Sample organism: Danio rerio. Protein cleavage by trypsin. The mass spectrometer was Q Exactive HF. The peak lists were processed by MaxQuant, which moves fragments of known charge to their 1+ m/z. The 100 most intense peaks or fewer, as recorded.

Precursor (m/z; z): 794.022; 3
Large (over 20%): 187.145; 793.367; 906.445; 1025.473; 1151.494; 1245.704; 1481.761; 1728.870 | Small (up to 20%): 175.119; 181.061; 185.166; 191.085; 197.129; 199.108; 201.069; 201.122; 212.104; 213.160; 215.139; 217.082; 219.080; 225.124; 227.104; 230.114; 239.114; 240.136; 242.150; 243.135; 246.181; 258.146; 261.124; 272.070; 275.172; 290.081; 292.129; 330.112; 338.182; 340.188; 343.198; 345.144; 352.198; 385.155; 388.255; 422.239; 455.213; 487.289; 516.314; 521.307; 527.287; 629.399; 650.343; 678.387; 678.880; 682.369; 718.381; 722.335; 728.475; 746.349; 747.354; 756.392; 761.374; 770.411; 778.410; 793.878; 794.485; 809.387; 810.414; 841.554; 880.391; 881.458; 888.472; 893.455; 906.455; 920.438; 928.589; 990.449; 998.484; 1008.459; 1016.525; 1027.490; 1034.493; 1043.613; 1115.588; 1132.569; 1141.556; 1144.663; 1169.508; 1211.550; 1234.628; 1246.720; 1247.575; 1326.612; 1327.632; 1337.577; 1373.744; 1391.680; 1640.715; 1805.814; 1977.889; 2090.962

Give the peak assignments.
  258.146 y2-NH3
  272.070 b2-H2O
  275.172 y2
  290.081 b2
  338.182 int SIH
  385.155 b3-H2O
  422.239 y3
  521.307 y4
  650.343 y5
  722.335 b6-H2O
  761.374 y6-NH3
  778.410 y6
  880.391 y14-H2O^2
  920.438 b8-H2O
  1025.473 y8
  1151.494 b10-H2O
  1169.508 b10
  1211.550 y9
  1337.577 b11-H2O
  1640.715 y13
  1977.889 y16
  2090.962 y17

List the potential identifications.
EC[+57.0215]LSIHPTC[+57.0215]AWC[+57.0215]SQEVFQK [0.99]

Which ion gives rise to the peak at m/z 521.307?
It is y4 at m/z 521.307: the last 4 residues (VFQK), charge 1+.

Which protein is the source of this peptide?
Integrin beta (itgb3a, Q3LTM4), residues 35 to 53.